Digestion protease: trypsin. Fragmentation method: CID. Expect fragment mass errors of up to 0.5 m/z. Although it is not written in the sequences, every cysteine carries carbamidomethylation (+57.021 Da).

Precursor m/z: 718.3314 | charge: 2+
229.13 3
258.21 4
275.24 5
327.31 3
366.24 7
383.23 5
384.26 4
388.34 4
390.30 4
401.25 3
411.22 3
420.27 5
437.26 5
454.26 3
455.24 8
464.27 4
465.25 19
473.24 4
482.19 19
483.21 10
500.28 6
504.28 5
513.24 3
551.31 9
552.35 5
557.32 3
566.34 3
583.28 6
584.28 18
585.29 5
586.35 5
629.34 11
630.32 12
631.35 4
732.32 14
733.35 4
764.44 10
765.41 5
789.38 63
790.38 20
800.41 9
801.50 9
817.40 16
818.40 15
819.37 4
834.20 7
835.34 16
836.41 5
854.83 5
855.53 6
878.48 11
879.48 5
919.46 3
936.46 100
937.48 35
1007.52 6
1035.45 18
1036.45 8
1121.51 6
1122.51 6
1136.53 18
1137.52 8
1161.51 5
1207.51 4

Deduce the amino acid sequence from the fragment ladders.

The 2+ precursor at m/z 718.3314 corresponds to a neutral mass of 1434.648 Da.

y series, C-terminal end first, starting from the mass of water plus a proton (19.018):
y2 275.24: +256.22 = perhaps K/Q + K/Q
y3 390.30: +115.06 = D
y4 504.28: +113.98 = N
y6 732.32: +228.04 = a mass that would fit D + L/I, or E + V, or M + P, or N + N
y7 789.38: +57.06 = G
y8 936.46: +147.08 = F
y9 1035.45: +98.99 = V
y10 1136.53: +101.08 = T
y11 1207.51: +70.98 = A
Subtract the last y ion from the whole peptide (MH+): 228.15 = a mass that would fit D + L/I, or E + V, or M + P, or N + N

From a start of one proton (1.007), the b ions read from the N-terminal end:
b? 229.13: +228.12 = a mass that would fit D + L/I, or E + V, or M + P, or N + N
b? 401.25: +172.12 = a mass that would fit A + T, or D + G
b? 500.28: +99.03 = V
b? 835.34: +335.06 = an unresolved gap
b? 1161.51: +326.17 = perhaps Y + Y
Beyond the last b ion, up to the whole peptide (MH+, less water): 256.13 = perhaps K/Q + K/Q

Joining the ladders at b 835.34 and y 732.32: 131.00 = M
Joining the ladders at b 835.34 and y 504.28: 97.04 = P

Putting the steps together: <gap 228.12>ATVFGMPND<gap 256.22>. This is not a full sequence.

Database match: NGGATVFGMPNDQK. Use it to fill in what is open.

228.12: NGG, 228.086 by calculation
256.22: QK, 256.154 by calculation
Whole peptide: calculated 1434.656 Da, measured 1434.648.

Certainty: good
Peak assignments: 936.46 -> y8 | 789.38 -> y7 | 937.48 -> y8 isotope | 790.38 -> y7 isotope | 482.19 -> b6-H2O | 1136.53 -> y10 | 1035.45 -> y9 | 584.28 -> y5-NH3 | 817.40 -> b9-H2O | 835.34 -> b9 | 732.32 -> y6 | 630.32 -> b7-NH3 | 629.34 -> b7-H2O | 1137.52 -> y10 isotope | 1036.45 -> y9 isotope | 500.28 -> b6 | 583.28 -> y5-H2O | 504.28 -> y4 | 585.29 -> y5-NH3 isotope | 383.23 -> b5-H2O | 1161.51 -> b12 | 836.41 -> b9 isotope | 275.24 -> y2 | 390.30 -> y3 | 1207.51 -> y11 | 733.35 -> y6 isotope | 631.35 -> b7-NH3 isotope | 258.21 -> y2-NH3 | 919.46 -> y8-NH3 | 229.13 -> b3 | 401.25 -> b5